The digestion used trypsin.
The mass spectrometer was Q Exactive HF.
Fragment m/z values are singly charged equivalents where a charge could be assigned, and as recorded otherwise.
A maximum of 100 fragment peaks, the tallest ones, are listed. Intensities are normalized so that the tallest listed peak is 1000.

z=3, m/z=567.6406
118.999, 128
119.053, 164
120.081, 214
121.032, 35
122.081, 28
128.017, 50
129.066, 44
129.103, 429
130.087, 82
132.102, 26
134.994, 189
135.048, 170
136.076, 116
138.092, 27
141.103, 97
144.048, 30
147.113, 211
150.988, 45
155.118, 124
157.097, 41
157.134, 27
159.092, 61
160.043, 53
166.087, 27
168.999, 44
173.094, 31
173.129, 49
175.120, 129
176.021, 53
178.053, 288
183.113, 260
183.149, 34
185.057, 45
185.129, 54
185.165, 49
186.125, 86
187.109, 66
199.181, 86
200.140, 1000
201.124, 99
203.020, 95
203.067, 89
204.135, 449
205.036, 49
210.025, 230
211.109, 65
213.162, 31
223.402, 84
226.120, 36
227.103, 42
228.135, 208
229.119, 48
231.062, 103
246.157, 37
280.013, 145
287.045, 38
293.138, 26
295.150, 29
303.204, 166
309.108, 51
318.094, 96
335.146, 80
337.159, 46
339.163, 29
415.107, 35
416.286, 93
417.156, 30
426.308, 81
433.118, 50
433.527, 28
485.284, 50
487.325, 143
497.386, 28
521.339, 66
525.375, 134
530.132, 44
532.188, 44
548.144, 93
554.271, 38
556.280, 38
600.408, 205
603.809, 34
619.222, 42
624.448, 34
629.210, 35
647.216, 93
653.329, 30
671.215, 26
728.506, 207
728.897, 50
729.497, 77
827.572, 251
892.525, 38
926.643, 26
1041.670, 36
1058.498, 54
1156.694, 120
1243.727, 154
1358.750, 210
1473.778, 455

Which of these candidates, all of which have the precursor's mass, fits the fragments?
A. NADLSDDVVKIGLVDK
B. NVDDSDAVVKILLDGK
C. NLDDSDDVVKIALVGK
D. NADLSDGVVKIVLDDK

The answer is C, NLDDSDDVVKIALVGK.

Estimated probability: 99%
Assigned peaks:
y1: 147.113
y2: 204.135
y3: 303.204
y4: 416.286
y5: 487.325
y6: 600.408
y7: 728.506
y8: 827.572
y9: 926.643
y10: 1041.670
y10(2+): 521.339
y11: 1156.694
y12: 1243.727
y13: 1358.750
y14: 1473.778
b2: 228.135
y1-H2O: 129.103
y1-NH3: 130.087
y2-H2O: 186.125
y2-NH3: 187.109
b2-NH3: 211.109
a2: 200.140
internal VG: 157.097
internal IA-CO: 157.134
internal DS-H2O: 185.057
internal IA: 185.129
internal LV-CO: 185.165
internal LD-CO: 201.124
internal DS: 203.067
internal LV: 213.162
internal LD: 229.119
internal DD: 231.062
internal DDS: 318.094
internal KIAL: 426.308
internal DDSD: 433.118